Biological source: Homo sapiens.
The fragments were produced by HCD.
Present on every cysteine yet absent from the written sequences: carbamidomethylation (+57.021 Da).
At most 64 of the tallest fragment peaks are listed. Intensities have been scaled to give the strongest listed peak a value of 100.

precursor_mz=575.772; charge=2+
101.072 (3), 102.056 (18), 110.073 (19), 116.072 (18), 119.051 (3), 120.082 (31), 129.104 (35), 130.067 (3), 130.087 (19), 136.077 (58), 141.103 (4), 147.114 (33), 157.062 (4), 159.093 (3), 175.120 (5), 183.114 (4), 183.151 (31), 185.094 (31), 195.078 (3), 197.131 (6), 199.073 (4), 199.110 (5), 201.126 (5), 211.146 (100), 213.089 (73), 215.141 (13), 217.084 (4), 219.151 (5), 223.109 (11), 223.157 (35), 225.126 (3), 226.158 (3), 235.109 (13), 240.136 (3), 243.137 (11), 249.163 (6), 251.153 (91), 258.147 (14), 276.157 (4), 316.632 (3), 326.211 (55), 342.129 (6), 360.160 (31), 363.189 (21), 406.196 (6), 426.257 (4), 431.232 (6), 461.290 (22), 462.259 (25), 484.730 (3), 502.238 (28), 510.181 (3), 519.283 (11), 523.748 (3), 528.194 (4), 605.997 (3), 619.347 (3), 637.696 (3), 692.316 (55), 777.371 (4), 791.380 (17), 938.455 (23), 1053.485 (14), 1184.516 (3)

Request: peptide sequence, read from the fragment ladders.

The 2+ precursor ion, m/z 575.772, has neutral mass 1149.529 Da.

y series, reading in from the C-terminus, initial value water plus a proton (19.018):
y1 147.114: +128.096 = K
y2 276.157: +129.043 = E
y3 363.189: +87.032 = S
y4 462.259: +99.070 = V
y6 692.316: +230.057 = tentatively D + D
y7 791.380: +99.064 = V
y8 938.455: +147.075 = F
y9 1053.485: +115.030 = D
Step from the last y ion to MH+: 97.05 = P

b series (read from the N-terminus; start 1.007, a proton):
b2 213.089: +212.082 = a gap that may be D + P (this step gives no order)
b3 360.160: +147.071 = F

Combined: PDFV{230.057}VSEK. These steps give only the mass of each gap.

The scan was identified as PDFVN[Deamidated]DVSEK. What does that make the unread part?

230.057 Da is N[Deamidated]D, whose residues add up to 230.054.
Whole peptide: calculated 1149.519 Da, measured 1149.529.

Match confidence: 0.99
Ion assignments: 102.056 (E immonium) | 120.082 (F immonium) | 129.104 (y1-H2O) | 130.087 (y1-NH3) | 147.114 (y1) | 185.094 (a2) | 195.078 (b2-H2O) | 213.089 (b2) | 258.147 (y2-H2O) | 276.157 (y2) | 360.160 (b3) | 363.189 (y3) | 462.259 (y4) | 692.316 (y6) | 791.380 (y7) | 938.455 (y8) | 1053.485 (y9)